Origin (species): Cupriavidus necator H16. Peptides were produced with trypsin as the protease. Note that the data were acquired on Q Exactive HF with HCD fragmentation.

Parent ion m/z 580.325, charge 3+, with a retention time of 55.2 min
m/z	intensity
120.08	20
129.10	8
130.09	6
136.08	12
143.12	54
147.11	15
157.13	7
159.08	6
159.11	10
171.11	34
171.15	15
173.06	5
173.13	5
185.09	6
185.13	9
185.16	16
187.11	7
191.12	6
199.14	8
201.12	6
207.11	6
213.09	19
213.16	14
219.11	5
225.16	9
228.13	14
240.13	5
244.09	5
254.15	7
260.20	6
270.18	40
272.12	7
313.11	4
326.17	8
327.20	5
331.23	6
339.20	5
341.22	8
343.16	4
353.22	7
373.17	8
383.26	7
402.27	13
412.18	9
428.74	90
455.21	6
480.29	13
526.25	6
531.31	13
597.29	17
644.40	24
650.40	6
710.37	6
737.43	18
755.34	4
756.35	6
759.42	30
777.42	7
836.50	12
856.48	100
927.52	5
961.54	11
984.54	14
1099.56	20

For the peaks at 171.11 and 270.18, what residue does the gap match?
The step is 99.07; valine (V) has residue mass 99.07 and matches it.

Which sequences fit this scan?
GIVIASVDGAPDIEAALK (99%)

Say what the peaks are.
129.10 y1-H2O; 130.09 y1-NH3; 143.12 a2; 147.11 y1; 157.13 int(IA-CO); 159.08 int(AS); 159.11 int(SV-CO); 171.11 b2; 173.06 int(DG); 185.09 int(PD-CO); 185.13 int(IA); 185.16 int(IV-CO); 187.11 int(SV); 213.09 int(PD); 213.16 int(IV); 244.09 int(DGA); 260.20 y2; 270.18 b3; 272.12 int(VDG); 326.17 int(PDI); 331.23 y3; 343.16 int(VDGA); 373.17 int(ASVD); 383.26 b4; 402.27 y4; 428.74 y8^2; 455.21 int(PDIE); 526.25 int(PDIEA); 531.31 y5; 597.29 int(PDIEAA); 644.40 y6; 759.42 y7; 856.48 y8; 927.52 y9; 984.54 y10; 1099.56 y11

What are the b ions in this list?
b2, b3 and b4.

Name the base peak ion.
That peak, m/z 856.48, is y8: the last 8 residues (PDIEAALK), charge 1+.

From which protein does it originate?
ABC transporter (frcB, Q0K137), residues 251 to 268.